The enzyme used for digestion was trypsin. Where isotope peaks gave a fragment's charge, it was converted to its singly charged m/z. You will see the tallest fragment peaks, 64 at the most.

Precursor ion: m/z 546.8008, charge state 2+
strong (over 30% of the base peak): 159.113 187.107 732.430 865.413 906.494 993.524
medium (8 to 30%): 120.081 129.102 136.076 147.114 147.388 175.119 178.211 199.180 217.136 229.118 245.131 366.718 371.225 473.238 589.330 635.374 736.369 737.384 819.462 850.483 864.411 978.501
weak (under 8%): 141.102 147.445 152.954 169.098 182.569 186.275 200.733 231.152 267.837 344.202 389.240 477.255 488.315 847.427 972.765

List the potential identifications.
VSSSPFVELK (confidence 0.99)

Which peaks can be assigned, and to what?
120.081 -> F immonium; 129.102 -> y1-H2O; 147.114 -> y1; 159.113 -> a2; 169.098 -> b2-H2O; 187.107 -> b2; 229.118 -> int VE; 245.131 -> int PF; 366.718 -> y6^2; 371.225 -> y3-H2O; 389.240 -> y3; 473.238 -> int PFVE; 488.315 -> y4; 635.374 -> y5; 732.430 -> y6; 819.462 -> y7; 906.494 -> y8; 993.524 -> y9

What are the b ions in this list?
b2.

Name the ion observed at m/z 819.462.
The ion y7 gives the peak at m/z 819.462; it corresponds to the last 7 residues (SPFVELK), charge 1+.

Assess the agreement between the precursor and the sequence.
Calculated m/z: 546.8004; error: +0.7 ppm.